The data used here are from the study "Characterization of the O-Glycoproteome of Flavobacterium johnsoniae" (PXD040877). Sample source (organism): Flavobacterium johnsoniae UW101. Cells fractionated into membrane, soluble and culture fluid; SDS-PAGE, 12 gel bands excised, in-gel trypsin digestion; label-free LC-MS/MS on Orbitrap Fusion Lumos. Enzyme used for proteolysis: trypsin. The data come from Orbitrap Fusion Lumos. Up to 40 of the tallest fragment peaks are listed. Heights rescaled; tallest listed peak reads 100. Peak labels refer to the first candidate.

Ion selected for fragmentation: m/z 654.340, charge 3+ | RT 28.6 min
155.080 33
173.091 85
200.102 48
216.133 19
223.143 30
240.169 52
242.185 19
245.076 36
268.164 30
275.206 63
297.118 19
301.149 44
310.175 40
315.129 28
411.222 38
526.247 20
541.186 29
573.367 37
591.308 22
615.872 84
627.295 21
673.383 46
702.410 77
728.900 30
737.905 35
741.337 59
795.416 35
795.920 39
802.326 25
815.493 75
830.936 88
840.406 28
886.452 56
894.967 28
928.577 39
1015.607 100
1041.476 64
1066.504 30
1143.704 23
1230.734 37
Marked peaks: {"b2-H2O": 155.08, "b2": 173.09, "int. AQ": 200.10, "int. SK": 216.13, "int. LK": 242.19, "int. DE": 245.08, "y2": 275.21, "b3": 301.15, "int. QAD": 315.13, "y5": 573.37, "y11++": 615.87, "y12++": 673.38, "y6": 702.41, "y13-H2O++": 728.90, "y13++": 737.91, "y14++": 795.42, "y14++ isotope": 795.92, "y7": 815.49, "y15++": 830.94, "y16-NH3++": 886.45, "y16++": 894.97, "y8": 928.58, "y9": 1015.61, "y10": 1143.70, "y11": 1230.73}
Peptide call: TAQADEN[Deamidated]SKSIIENALKK (prob. 99%)
Modified residues: deamidation on N7
Chemical formula: C82H141N23O32
Calculated mass: 1960.0113 Da
Matched intensity: 70%
Source protein: ATPase AAA-2 domain protein (Fjoh_2583, A5FGR7)
Measured neutral mass: 1959.998 Da
Residues whose order the peaks leave open: T1-A2, N14-L16